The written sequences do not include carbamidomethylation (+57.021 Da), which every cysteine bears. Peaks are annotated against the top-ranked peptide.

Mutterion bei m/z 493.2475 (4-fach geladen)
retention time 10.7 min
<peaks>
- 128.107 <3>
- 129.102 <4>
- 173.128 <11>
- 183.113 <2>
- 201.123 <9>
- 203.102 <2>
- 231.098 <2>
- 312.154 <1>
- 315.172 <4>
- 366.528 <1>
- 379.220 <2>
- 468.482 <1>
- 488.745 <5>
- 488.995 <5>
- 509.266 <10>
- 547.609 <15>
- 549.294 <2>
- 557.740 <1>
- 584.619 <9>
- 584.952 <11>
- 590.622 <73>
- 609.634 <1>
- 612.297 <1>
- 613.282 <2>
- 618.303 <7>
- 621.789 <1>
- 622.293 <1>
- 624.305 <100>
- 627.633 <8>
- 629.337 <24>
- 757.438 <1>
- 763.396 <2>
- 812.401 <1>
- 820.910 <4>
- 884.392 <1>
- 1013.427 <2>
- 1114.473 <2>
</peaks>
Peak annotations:
- y5, 629.337
- y5++, 315.172
- y6 +K, 757.438
- y6++, 379.220
- y9++ +PNE, 549.294
- y9+++, 366.528
- y13++, 763.396
- y13+++, 509.266
- y14++ +D, 820.910
- y14+++, 547.609
- y15+++ +E, 590.622
- y16+++ +T, 624.305
- y16++++, 468.482
- b2 +VT, 201.123
- y14-NH3++, 812.401
- b2-H2O, 183.113
- b3-H2O, 312.154
- a2, 173.128
- precursor-H2O++++, 488.745
- precursor-NH3++++, 488.995
- int TE-CO, 203.102
- int TE, 231.098
Top hit: VTEDGTRNPNEKPTQQR
How sure: highly likely
Monoisotopic mass: 1968.9613 Da | Precursor mass error: -0.2 ppm | Explained intensity: 83% | Backbone bonds with an ion: 7 of 16 | Measured neutral mass: 1968.961 Da | Order taken from the database: G5-N8, P9-E11, P13-R17

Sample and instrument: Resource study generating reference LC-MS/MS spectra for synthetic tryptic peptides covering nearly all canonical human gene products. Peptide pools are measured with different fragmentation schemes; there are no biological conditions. Experimental condition: run type: standard. Fragmentation method: HCD. The sample consists of synthetic peptides.